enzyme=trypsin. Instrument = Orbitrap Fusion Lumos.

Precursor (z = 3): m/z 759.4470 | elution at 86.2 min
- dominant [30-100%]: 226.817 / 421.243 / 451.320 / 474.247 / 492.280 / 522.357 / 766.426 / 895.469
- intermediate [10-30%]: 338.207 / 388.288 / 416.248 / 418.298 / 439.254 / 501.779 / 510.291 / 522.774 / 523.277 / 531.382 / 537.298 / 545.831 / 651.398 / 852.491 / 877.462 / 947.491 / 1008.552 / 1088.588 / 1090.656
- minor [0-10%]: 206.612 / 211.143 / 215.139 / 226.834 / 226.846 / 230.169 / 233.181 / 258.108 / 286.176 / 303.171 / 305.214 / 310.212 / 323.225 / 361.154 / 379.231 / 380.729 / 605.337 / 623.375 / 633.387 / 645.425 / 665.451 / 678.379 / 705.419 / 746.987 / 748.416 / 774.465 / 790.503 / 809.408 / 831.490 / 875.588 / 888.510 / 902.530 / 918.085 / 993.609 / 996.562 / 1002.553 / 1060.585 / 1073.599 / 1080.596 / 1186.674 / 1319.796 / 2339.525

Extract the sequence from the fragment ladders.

Taking the precursor at m/z 759.4470 with its charge of 3+, we get a neutral mass of 2275.319 Da.

y series, read from the C-terminus, beginning at water plus a proton (19.018):
y1 451.320: +432.302 = K(+304.21)
y(n) 993.609: +542.289 = residues left unassigned
y(n) 1090.656: +97.047 = P
What is left from the last y ion to MH+: 1185.67 = residues left unassigned

We read the b series from the N-terminus, starting from a proton (1.007):
b1 418.298: +417.291 = L/I with the terminal +304.21
b2 531.382: +113.084 = L/I
b3 645.425: +114.043 = N
b4 774.465: +129.040 = E
b5 888.510: +114.045 = N
b6 1002.553: +114.043 = N
b7 1073.599: +71.046 = A
b8 1186.674: +113.075 = L/I

These steps get as far as (+304.21)-LLNENNALP{542.289}K(+304.21), leaving the gaps open. Read L as L or I.

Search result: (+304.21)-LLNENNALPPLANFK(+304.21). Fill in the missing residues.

542.289: PLANF, 542.285 by calculation
Total: 2275.319 Da calculated, 2275.319 Da from the precursor.

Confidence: 0.99
Identified fragments:
y1: 451.32
y6: 993.61
y7: 1090.66
y7 2+: 545.83
b1: 418.30
b2: 531.38
b3: 645.43
b4: 774.47
b5: 888.51
b6: 1002.55
b7: 1073.60
b8: 1186.67
whole tag: 305.21